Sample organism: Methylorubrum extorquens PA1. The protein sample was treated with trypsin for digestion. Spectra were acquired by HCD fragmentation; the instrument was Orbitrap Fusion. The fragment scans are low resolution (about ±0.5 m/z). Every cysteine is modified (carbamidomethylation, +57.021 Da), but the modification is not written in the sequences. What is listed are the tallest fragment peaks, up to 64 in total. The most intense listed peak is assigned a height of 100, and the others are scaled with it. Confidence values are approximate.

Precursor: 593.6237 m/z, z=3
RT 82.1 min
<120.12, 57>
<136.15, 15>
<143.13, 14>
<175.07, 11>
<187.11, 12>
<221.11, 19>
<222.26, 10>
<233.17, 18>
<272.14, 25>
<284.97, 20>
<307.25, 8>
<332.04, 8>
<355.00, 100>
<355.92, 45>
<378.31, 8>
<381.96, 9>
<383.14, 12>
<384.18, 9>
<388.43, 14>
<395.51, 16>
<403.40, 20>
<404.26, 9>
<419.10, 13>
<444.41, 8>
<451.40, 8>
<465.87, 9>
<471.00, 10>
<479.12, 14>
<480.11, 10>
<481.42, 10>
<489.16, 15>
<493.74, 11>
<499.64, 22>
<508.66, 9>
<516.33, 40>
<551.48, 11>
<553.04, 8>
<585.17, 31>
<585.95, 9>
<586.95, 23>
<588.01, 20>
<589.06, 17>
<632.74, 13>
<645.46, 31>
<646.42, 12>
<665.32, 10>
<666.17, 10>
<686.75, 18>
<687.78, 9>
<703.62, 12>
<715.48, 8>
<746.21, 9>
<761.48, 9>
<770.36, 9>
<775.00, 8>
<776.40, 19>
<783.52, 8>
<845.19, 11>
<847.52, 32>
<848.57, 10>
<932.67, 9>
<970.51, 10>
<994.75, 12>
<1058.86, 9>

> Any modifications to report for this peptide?
Modifications to report: none.

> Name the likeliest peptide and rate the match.
AAAEAGVNTFAMELMPR
Confidence: almost certain
Lower-ranked matches: none close

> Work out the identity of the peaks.
175.07 y1, 272.14 y2, 403.40 y3, 516.33 y4, 645.46 y5, 776.40 y6, 847.52 y7, 783.52 y14(2+), 143.13 b2, 932.67 b10, 120.12 immonium F, 646.42 y5 isotope, 848.57 y7 isotope

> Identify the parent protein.
NAD(P) transhydrogenase subunit alpha part 1 (BK022_05945, A0A1S1P313), residues 106 to 122 (other genes whose proteins hold it: 1).

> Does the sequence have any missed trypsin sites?
Missed cleavages: none.

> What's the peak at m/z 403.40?
Ion: y3. m/z: 403.40. Corresponds to the last 3 residues (MPR), charge 1+.

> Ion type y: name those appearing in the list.
y1, y2, y3, y4, y5, y6, y7 and y14.